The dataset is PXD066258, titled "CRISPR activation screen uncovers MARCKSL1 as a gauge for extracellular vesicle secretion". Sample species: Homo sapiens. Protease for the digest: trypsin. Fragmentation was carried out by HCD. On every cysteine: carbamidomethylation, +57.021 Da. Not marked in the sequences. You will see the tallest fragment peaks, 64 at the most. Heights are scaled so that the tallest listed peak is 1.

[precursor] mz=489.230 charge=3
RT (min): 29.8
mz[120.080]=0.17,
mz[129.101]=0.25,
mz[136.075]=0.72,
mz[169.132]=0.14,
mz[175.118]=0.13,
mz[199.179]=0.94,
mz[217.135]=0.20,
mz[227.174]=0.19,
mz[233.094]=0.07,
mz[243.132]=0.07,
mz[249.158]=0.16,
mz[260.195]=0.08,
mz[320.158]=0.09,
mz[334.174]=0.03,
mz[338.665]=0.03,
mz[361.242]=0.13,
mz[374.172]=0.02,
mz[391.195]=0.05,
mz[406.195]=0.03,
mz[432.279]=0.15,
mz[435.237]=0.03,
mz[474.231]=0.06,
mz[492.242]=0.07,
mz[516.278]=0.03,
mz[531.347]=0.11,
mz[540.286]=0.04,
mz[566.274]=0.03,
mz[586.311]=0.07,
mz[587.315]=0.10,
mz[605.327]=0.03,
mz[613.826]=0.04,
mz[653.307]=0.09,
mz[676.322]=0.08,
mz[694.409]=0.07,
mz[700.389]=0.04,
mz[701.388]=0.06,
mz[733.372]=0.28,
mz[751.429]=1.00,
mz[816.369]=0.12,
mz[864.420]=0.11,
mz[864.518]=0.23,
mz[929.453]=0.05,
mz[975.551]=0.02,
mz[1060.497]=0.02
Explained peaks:
m/z 129.101: y1-H2O
m/z 136.075: imm Y
m/z 249.158: a2
m/z 406.195: b3
m/z 435.237: y3
m/z 566.274: y4
m/z 653.307: y5
m/z 816.369: y6
m/z 929.453: y7
m/z 1060.497: y8
Best match: YLEMIYSMCKK
Reliability: 99%
Theoretical neutral mass: 1464.6815 Da; Backbone bonds with an ion: 6 of 10; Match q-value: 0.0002; Protein's organism: Homo sapiens; Precursor neutral mass: 1464.668 Da; Order not shown by the fragments: Y1-E3, C9-K11